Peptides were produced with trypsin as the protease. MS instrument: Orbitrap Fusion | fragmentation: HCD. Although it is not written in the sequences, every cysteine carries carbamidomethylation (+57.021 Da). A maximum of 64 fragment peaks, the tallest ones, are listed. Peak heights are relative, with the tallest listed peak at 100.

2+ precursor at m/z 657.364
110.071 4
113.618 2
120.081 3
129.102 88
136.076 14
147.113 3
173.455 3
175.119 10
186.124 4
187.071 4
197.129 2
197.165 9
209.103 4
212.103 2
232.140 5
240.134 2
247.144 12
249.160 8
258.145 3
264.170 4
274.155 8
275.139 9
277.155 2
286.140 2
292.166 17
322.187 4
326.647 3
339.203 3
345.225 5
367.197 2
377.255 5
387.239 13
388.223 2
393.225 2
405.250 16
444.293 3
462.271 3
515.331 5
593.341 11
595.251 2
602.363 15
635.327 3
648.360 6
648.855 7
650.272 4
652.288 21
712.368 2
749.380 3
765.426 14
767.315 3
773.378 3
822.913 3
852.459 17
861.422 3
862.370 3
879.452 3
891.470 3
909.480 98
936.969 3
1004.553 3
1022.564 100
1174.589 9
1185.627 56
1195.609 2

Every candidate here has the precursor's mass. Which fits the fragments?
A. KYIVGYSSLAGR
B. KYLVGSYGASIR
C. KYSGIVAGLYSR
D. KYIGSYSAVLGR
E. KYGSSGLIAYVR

The answer is D. Matched fragment ions of the b and y series: 7 for A, 7 for B, 6 for C, 15 for D and 4 for E.

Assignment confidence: 0.99
Fragment assignments:
  175.119 y1 +R
  232.140 y2 +G
  345.225 y3 +L
  444.293 y4 +V
  515.331 y5 +A
  602.363 y6 +S
  765.426 y7 +Y
  852.459 y8 +S
  909.480 y9 +G
  1022.564 y10 +I
  1185.627 y11 +Y
  292.166 b2 +KY
  405.250 b3 +I
  462.271 b4 +G
  712.368 b6 +SY
  891.470 y9-H2O
  1004.553 y10-H2O
  274.155 b2-H2O
  275.139 b2-NH3
  387.239 b3-H2O
  388.223 b3-NH3
  264.170 a2
  377.255 a3
  648.360 prec-H2O²⁺
  648.855 prec-NH3²⁺
  240.134 IGS-H2O internal
  249.160 YI-CO internal
  258.145 IGS internal
  277.155 YI internal
  136.076 immonium Y